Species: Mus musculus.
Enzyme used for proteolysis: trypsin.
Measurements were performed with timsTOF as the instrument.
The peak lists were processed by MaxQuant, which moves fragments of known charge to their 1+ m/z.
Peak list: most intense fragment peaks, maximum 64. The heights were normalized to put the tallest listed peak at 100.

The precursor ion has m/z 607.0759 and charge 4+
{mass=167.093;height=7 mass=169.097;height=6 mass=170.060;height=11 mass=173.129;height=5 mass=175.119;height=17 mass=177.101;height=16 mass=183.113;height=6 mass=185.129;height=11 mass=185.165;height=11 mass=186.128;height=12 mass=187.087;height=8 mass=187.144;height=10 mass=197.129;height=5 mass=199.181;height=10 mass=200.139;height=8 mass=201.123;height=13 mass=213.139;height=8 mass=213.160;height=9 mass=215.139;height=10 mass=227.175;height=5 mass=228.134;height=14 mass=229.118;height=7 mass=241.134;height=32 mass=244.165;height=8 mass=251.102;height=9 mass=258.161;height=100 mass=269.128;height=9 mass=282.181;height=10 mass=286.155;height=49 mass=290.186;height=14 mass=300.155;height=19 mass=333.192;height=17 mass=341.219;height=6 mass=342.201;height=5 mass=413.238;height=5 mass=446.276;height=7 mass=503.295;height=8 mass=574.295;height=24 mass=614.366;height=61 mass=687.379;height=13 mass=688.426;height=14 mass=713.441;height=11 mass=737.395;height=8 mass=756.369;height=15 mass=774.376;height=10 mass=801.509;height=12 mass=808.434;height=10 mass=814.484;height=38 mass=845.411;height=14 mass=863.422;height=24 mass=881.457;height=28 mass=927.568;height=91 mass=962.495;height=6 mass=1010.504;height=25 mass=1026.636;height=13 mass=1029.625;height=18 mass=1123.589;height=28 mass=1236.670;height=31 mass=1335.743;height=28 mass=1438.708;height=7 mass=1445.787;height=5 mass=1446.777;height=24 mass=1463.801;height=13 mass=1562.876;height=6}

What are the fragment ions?
  175.119 y1 +R
  574.295 y5
  687.379 y6 +I
  881.457 y7 +H[Carbamidomethyl]
  1010.504 y8 +E
  1123.589 y9 +I
  1236.670 y10 +L
  1335.743 y11 +V
  1463.801 y12 +Q
  1562.876 y13 +V
  863.422 b8
  962.495 b9 +V
  1445.787 y12-H2O
  1446.777 y12-NH3
  258.161 b2-H2O
  774.376 b7-H2O
  845.411 b8-H2O
  341.219 int QVL

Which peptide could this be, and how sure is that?
KFDVNTSAVQVLIEH[Carbamidomethyl]IGNLDR (confidence 90%)